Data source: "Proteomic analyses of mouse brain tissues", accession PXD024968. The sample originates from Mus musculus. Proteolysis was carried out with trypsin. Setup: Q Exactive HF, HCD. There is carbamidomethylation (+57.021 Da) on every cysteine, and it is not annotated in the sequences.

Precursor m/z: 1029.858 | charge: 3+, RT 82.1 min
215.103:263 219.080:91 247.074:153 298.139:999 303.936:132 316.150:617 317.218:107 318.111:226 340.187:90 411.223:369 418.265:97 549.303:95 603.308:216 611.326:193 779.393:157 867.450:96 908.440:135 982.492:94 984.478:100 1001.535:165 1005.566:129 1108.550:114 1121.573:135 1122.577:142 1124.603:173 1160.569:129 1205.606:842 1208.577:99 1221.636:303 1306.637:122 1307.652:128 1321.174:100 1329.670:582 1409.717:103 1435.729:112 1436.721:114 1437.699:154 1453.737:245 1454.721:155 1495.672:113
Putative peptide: DVTLPLEAERPLVTDMTPSLETEMTLGK selected as M+1
How sure: toss-up
What each peak is: 215.10 b2, 219.08 internal DM-28, 247.07 internal DM, 298.14 b3-18, 316.15 b3, 317.22 y3, 340.19 internal PLE, 411.22 b4-18, 418.27 y4, 549.30 y5, 603.31 y11^2, 611.33 b11^2, 779.39 y7, 908.44 y8, 1108.55 y10, 1124.60 b10, 1205.61 y11, 1221.64 b11, 1306.64 y12, 1307.65 y12 M+1, 1321.17 y24-17^2, 1329.67 y24^2, 1436.72 y26^2, 1437.70 y13